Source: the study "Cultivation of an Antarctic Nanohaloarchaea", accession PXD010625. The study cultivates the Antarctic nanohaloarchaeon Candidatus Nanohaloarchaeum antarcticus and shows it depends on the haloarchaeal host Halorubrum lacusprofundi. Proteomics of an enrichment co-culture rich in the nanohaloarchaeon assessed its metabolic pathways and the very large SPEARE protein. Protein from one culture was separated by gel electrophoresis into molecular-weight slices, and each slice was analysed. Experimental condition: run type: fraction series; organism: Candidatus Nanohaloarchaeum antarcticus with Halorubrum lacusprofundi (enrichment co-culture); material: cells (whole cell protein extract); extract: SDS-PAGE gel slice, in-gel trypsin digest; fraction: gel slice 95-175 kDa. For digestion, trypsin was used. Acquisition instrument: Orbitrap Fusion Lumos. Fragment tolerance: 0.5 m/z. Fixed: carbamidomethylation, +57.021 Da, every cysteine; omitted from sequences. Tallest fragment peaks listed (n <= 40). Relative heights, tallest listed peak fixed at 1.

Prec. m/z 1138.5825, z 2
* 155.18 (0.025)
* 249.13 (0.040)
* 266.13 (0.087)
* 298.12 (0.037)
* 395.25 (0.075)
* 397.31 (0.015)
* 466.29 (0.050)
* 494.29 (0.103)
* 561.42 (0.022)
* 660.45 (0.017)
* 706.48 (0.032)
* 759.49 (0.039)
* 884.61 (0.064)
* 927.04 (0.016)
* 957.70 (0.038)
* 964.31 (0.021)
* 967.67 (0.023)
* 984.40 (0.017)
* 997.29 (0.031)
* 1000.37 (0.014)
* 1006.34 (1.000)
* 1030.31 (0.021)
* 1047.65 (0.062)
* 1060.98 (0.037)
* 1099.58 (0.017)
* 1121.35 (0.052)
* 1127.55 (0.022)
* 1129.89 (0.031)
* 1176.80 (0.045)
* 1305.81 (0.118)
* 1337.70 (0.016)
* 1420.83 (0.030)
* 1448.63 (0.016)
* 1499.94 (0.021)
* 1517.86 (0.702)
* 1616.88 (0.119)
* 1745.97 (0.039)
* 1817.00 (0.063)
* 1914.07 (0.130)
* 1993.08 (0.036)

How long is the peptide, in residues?
20 residues long.

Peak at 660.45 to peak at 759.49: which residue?
A residue mass of 99.07, that of valine (V), matches the observed gap of 99.04.

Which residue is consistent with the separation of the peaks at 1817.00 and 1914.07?
They sit 97.07 apart, and that matches proline (P) (residue mass 97.05).

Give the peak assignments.
1006.34 = y18^2, 1517.86 = y13, 1914.07 = y17, 1616.88 = y14, 1305.81 = y11, 266.13 = b2, 884.61 = y8, 1817.00 = y16, 1047.65 = y9, 1176.80 = y10, 249.13 = b2-17, 759.49 = b7, 1745.97 = y15, 957.70 = y17^2, 1993.08 = y18-18, 997.29 = y18-18^2, 1129.89 = precursor-18^2, 1420.83 = y12, 561.42 = y5, 1499.94 = y13-18, 660.45 = b6

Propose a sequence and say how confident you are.
1. HQPPAEVPDEEYPLILTTAR	firm, 99%

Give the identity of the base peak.
m/z 1006.34 represents y18^2, namely the last 18 residues (PPAEVPDEEYPLILTTAR), charge 2+.

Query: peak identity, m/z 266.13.
For m/z 266.13, the assignment is b2: the first 2 residues (HQ), charge 1+.

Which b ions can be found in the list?
b2, b6 and b7.